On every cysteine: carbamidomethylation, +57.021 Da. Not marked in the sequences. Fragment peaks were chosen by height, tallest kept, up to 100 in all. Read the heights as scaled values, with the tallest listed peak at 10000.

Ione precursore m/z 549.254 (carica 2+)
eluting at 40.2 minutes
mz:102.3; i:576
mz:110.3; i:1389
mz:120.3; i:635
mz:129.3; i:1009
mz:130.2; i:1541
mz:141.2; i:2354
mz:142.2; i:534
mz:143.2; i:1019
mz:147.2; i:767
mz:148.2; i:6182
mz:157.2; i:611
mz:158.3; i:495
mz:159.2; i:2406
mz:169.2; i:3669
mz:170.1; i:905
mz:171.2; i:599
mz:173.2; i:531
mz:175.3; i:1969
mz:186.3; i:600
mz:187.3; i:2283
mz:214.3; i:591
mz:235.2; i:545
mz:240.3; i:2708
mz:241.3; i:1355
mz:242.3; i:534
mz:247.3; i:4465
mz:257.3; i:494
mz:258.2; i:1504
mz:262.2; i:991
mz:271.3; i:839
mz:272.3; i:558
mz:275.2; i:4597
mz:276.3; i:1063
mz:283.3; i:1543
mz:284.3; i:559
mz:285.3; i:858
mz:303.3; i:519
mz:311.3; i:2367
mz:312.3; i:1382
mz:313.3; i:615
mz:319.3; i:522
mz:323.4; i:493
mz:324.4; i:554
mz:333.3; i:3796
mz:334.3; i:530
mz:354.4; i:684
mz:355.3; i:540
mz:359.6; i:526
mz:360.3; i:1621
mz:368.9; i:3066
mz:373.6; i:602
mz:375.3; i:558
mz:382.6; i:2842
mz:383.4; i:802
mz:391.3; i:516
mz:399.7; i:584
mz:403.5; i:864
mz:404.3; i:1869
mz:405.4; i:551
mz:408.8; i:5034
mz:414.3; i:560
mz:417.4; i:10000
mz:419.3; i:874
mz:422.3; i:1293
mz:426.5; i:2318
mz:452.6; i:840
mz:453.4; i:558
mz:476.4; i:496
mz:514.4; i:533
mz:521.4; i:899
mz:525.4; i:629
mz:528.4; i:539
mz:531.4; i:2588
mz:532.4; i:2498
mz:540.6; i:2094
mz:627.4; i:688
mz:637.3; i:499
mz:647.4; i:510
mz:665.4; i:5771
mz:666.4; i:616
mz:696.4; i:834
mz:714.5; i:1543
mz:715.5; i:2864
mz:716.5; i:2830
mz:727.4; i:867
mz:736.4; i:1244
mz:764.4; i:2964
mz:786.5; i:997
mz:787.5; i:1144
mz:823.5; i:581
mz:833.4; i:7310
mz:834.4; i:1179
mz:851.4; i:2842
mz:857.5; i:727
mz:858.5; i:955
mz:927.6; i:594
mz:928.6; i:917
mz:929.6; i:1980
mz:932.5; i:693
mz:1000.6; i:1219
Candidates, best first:
#1 HHFENVSVE (high)
Mods: none
Elemental formula: C48H68N14O16
Intensity explained: 33%
Backbone bonds with an ion: 6 of 8
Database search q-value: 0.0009
Observed mass: 1096.493 Da
Assignments:
immonium F	120.3
y1	148.2
y2 or a2	247.3
b2-H2O	257.3
b2	275.2
b5^2	333.3
b3-H2O	404.3
b3-H2O iso1	405.4
b3	422.3
b7^2	426.5
prec-H2O^2	540.6
a5	637.3
b5-H2O	647.4
b5	665.4
b5 iso1	666.4
a6	736.4
b6	764.4
b7-H2O	833.4
b7	851.4
b8-H2O	932.5

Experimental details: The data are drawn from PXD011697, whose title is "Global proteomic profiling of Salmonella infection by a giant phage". Sample source (organism): Salmonella phage SPN3US. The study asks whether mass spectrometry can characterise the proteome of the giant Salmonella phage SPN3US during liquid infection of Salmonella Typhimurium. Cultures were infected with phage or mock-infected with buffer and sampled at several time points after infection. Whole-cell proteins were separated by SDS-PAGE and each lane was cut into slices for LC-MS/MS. Recorded for this sample: material: cells; medium: M9CA medium with glucose. Proteolysis was carried out with trypsin. Tandem mass spectra were obtained on Orbitrap Fusion Lumos. Expect fragment mass errors of up to 0.5 m/z.